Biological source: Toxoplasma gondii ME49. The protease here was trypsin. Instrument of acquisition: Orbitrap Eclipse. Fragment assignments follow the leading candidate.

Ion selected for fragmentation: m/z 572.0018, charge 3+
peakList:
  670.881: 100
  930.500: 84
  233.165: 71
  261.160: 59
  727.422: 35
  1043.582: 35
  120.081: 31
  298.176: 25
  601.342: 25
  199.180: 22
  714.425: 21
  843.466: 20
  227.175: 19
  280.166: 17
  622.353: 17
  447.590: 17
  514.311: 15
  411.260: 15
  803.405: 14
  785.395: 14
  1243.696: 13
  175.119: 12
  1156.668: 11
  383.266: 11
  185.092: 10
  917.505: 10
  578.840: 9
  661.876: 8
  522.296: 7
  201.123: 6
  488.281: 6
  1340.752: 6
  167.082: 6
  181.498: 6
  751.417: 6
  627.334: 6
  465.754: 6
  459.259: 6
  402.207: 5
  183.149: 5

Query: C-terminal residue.
Arginine [R].

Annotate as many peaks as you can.
m/z 175.119: y1
m/z 514.311: y4
m/z 601.342: y5
m/z 714.425: y6
m/z 843.466: y7
m/z 930.500: y8
m/z 465.754: y8++
m/z 1043.582: y9
m/z 522.296: y9++
m/z 1156.668: y10
m/z 578.840: y10++
m/z 1243.696: y11
m/z 622.353: y11++
m/z 1340.752: y12
m/z 670.881: y12++
m/z 447.590: y12+++
m/z 727.422: y13++
m/z 261.160: b2
m/z 661.876: y12-H2O++
m/z 233.165: a2
m/z 167.082: internal-PS-H2O
m/z 185.092: internal-PS
m/z 199.180: internal-LI-CO
m/z 201.123: internal-SL
m/z 227.175: internal-LI
m/z 280.166: internal-LPS-H2O
m/z 298.176: internal-LPS
m/z 411.260: internal-LPSL
m/z 627.334: internal-PSLISE
m/z 120.081: Imm-F

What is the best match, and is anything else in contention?
* LFLPSLISELSPNKR: 0.99